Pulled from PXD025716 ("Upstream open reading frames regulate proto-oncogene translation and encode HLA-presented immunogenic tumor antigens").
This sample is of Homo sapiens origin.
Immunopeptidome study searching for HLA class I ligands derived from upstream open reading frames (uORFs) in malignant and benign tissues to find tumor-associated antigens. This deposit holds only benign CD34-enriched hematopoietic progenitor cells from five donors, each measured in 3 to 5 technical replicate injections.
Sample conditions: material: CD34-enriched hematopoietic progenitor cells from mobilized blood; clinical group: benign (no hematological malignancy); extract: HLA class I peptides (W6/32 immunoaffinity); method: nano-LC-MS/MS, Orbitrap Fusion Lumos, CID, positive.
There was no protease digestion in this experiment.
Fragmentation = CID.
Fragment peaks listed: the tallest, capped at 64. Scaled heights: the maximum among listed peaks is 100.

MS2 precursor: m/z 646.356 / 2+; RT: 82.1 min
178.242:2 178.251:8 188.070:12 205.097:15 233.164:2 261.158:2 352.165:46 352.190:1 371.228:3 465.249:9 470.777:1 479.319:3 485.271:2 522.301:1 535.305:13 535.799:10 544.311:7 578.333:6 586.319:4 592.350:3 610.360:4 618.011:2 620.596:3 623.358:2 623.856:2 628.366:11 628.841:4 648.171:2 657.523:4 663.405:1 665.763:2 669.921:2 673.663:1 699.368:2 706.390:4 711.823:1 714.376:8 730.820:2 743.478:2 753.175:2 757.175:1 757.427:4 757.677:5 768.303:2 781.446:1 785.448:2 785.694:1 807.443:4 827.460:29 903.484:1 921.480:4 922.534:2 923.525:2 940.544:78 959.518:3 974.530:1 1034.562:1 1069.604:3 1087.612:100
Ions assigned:
205.097,y1 +W
352.165,y2 +F
465.249,y3 +L
578.333,y4 +I
706.390,y5 +Q
807.443,y6 +T
921.480,y7 +N
1034.562,y8 +I
371.228,b3 +KEI
485.271,b4 +N
586.319,b5 +T
714.376,b6 +Q
827.460,b7 +I
940.544,b8 +L
470.777,b8^2
1087.612,b9 +F
544.311,b9^2
922.534,b8-H2O
923.525,b8-NH3
1069.604,b9-H2O
535.305,b9-H2O^2
535.799,b9-NH3^2
233.164,internal-LF-CO
261.158,internal-LF
Possible sequences:
  KEINTQILFW (0.99)
Modifications: none; Molecular formula: C62H94N14O16; Theoretical neutral mass: 1290.6972 Da; Backbone bonds with an ion: 8 of 9; From protein: Testis-expressed protein 30 (TEX30, Q5JUR7); Position in protein: 206-215; Protein's organism: Homo sapiens; Order taken from the database: K1-E2